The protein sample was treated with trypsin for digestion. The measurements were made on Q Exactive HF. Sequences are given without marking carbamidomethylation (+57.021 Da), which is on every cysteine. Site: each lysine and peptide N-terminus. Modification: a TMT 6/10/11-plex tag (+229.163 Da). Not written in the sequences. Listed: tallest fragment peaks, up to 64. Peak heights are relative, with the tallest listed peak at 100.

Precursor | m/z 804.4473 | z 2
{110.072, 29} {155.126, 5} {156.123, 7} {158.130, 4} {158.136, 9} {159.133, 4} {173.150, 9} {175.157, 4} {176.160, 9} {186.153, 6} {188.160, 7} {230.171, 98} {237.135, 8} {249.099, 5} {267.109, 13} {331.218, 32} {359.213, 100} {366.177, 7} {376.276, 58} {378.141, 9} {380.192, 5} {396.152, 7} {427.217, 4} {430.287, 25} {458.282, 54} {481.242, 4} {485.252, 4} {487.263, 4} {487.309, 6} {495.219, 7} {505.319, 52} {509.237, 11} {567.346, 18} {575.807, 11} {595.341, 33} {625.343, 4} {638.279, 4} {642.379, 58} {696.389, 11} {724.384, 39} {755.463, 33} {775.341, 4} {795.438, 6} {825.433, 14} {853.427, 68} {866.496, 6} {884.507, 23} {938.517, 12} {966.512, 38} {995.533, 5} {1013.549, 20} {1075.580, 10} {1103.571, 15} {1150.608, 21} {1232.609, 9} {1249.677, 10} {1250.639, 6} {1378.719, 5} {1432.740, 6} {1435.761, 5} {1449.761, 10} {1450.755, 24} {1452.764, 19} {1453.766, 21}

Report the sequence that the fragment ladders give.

The precursor is at m/z 804.4473, its charge is 2+, and its neutral mass is 1606.880 Da.

Take water plus a proton (19.018) as the start and read the y series from the C-terminus:
y1 376.276: +357.258 = K(+229.16)
y2 505.319: +129.043 = E
y3 642.379: +137.060 = H
y4 755.463: +113.084 = L/I
y5 884.507: +129.044 = E
y6 1013.549: +129.042 = E
y7 1150.608: +137.059 = H
y8 1249.677: +99.069 = V
Delta (MH+ - last y): 358.21 = E with the terminal +229.16

b ladder as read from the N-terminus, with a proton (1.007) as the base:
b1 359.213: +358.206 = E with the terminal +229.16
b2 458.282: +99.069 = V
b3 595.341: +137.059 = H
b4 724.384: +129.043 = E
b5 853.427: +129.043 = E
b6 966.512: +113.085 = L/I
b7 1103.571: +137.059 = H
b8 1232.609: +129.038 = E
MH+ - H2O - last b ion: 357.27 = K(+229.16)

Peptide matched to the spectrum: EVHEELHEK, computed mass 1606.872 Da. Caveat: nothing in these steps tells L from I.

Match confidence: very high
Fragment ions:
110.072  imm(H)
230.171  intact tag
237.135  internal VH
249.099  internal HE-H2O
267.109  internal HE
331.218  a1
359.213  b1
366.177  internal VHE
376.276  y1
378.141  internal HEE-H2O
380.192  internal ELH
396.152  internal HEE
427.217  b5++
430.287  a2
458.282  b2
487.309  y2-H2O
495.219  internal VHEE
505.319  y2
509.237  internal HEEL
567.346  a3
575.807  y7++
595.341  b3
625.343  y8++
642.379  y3
696.389  a4
724.384  b4
755.463  y4
795.438  parent-H2O++
825.433  a5
853.427  b5
866.496  y5-H2O
884.507  y5
938.517  a6
966.512  b6
995.533  y6-H2O
1013.549  y6
1075.580  a7
1103.571  b7
1150.608  y7
1232.609  b8
1249.677  y8